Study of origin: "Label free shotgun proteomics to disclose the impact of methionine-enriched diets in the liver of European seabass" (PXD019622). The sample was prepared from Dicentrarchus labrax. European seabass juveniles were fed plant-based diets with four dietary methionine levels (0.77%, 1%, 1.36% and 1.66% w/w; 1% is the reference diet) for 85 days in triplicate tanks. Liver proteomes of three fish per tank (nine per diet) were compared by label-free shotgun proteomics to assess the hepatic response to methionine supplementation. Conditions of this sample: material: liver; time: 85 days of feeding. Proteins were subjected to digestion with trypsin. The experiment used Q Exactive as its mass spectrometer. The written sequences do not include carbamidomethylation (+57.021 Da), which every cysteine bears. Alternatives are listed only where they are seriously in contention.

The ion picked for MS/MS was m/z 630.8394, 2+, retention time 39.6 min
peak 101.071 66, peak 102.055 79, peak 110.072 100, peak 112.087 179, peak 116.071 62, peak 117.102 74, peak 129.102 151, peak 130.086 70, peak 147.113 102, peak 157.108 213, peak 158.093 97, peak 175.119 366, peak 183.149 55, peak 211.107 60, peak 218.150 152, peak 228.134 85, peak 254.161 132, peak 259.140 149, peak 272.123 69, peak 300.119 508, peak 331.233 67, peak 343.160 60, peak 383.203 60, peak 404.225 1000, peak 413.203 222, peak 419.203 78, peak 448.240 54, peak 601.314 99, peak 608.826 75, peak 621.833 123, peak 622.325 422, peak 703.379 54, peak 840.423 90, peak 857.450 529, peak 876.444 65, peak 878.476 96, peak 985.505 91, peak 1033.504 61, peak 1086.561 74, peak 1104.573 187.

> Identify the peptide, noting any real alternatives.
RPEFIVDGATR
Confidence: high, 99%

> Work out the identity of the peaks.
102.055  imm E
112.087  imm R-NH3
157.108  y1-H2O
158.093  y1-NH3
175.119  y1
254.161  b2
259.140  y2-NH3
272.123  int. VDG
343.160  int. VDGA
383.203  b3
404.225  y4
621.833  p-H2O 2+
622.325  p-NH3 2+
840.423  b7-NH3
857.450  b7
878.476  y8
985.505  b9
1086.561  b10
1104.573  y10

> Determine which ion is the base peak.
The peak at m/z 404.225 comes from y4, that is, the last 4 residues (GATR), charge 1+.

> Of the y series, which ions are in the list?
y1, y4, y8 and y10.

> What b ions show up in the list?
b2, b3, b7, b9 and b10.